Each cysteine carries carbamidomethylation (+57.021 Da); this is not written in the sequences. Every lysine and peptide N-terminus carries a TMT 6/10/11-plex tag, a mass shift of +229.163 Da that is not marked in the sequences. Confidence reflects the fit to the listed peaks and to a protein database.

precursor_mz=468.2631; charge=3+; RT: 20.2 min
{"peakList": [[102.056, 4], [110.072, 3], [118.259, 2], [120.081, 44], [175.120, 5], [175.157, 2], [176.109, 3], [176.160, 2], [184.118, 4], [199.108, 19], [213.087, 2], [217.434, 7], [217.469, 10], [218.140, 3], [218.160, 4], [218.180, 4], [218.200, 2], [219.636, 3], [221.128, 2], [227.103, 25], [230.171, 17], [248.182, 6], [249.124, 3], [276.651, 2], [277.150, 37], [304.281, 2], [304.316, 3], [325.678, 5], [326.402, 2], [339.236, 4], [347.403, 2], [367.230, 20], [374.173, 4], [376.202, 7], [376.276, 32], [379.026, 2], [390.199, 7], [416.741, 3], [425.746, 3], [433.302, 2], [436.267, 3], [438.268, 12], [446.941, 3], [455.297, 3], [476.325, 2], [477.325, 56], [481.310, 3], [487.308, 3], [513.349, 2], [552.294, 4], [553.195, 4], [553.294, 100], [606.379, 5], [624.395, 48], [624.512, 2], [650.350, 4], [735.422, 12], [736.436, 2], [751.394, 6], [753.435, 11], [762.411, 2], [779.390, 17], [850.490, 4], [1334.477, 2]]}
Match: HADPEFTK
Estimated confidence: secure, 99%
PTMs: only the fixed ones
Formula: C58[13C]8H101N13[15N]2O18
Calculated mass: 1401.7658 Da
Precursor error: +1.2 ppm
Explained intensity: 83%
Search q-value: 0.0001
Precursor neutral mass: 1401.767 Da
Stretches of unproven order: none
Assignments:
- b3, 553.294
- y2, 477.325
- y3, 624.395
- imm. F, 120.081
- b3^2+, 277.150
- y1, 376.276
- int PE, 227.103
- b1, 367.230
- int PE-28, 199.108
- b5, 779.390
- tag ion, 230.171
- b2, 438.268
- y4-18, 735.422
- y4, 753.435
- b5^2+, 390.199
- a5, 751.394
- b4^2+, 325.678
- y3-18, 606.379
- b4, 650.350
- imm. E, 102.056
- y5, 850.490
- b1^2+, 184.118
- int PEF, 374.173
- a1, 339.236
- y5-18^2+, 416.741
- imm. H, 110.072
- y5^2+, 425.746
- b2^2+, 219.636
- int FT, 249.124
- int FT-28, 221.128
- int DP, 213.087

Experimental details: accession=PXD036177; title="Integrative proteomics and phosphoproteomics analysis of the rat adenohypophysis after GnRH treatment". Source species: Rattus norvegicus. Sample conditions: material: adenohypophysis; multiplexed conditions: negative control and GnRH (gonadorelin) treated. Enzyme used for proteolysis: trypsin. Note that the data were acquired on Q Exactive HF with HCD fragmentation.